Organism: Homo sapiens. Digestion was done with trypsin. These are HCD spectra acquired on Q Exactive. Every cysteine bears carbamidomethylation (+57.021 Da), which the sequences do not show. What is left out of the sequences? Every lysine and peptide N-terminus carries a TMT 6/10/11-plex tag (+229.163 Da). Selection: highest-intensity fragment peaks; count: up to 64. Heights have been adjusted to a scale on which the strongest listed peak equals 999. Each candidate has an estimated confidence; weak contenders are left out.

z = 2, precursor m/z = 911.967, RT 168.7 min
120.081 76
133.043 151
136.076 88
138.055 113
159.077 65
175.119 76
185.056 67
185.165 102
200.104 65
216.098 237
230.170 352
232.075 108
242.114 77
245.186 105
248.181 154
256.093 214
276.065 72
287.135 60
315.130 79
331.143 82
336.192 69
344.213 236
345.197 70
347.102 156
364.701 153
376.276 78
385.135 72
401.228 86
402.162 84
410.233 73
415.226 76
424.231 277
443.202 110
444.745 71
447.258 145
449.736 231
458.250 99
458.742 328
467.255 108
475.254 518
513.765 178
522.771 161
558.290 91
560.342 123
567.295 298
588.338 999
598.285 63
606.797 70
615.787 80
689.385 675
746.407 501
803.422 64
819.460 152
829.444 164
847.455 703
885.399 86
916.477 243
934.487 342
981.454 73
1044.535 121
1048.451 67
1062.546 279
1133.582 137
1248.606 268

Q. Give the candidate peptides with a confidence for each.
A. NMITGTSQADCAVLI, 99%

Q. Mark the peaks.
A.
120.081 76 unknown
133.043 151 immonium C(cam)
136.076 88 unknown
138.055 113 unknown
159.077 65 internal TG
175.119 76 unknown
185.056 67 unknown
185.165 102 unknown
200.104 65 internal QA
216.098 237 internal SQ
230.170 352 cleaved tag
232.075 108 internal CA
242.114 77 unknown
245.186 105 y2
248.181 154 unknown
256.093 214 unknown
276.065 72 internal DC
287.135 60 internal SQA
315.130 79 internal QAD
331.143 82 internal CAV
336.192 69 unknown
344.213 236 b1
345.197 70 unknown
347.102 156 internal ADC
364.701 153 unknown
376.276 78 unknown
385.135 72 unknown
401.228 86 unknown
402.162 84 internal SQAD
410.233 73 unknown
415.226 76 unknown
424.231 277 unknown
443.202 110 unknown
444.745 71 unknown
447.258 145 a2
449.736 231 unknown
458.250 99 unknown
458.742 328 unknown
467.255 108 unknown
475.254 518 b2
513.765 178 unknown
522.771 161 unknown
558.290 91 unknown
560.342 123 a3
567.295 298 unknown
588.338 999 b3
598.285 63 unknown
606.797 70 unknown
615.787 80 unknown
689.385 675 b4
746.407 501 b5
803.422 64 unknown
819.460 152 a6
829.444 164 b6-18
847.455 703 b6
885.399 86 unknown
916.477 243 b7-18
934.487 342 b7
981.454 73 unknown
1044.535 121 b8-18
1048.451 67 unknown
1062.546 279 b8
1133.582 137 b9
1248.606 268 b10

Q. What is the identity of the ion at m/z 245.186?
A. The peak at m/z 245.186 comes from y2, that is, the last 2 residues (LI), charge 1+.

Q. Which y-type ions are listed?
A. y2.

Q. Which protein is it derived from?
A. Elongation factor 1-alpha 1 (EEF1A1, P68104), residues 101 to 115 (shared; other genes: 2).

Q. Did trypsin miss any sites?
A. No missed sites.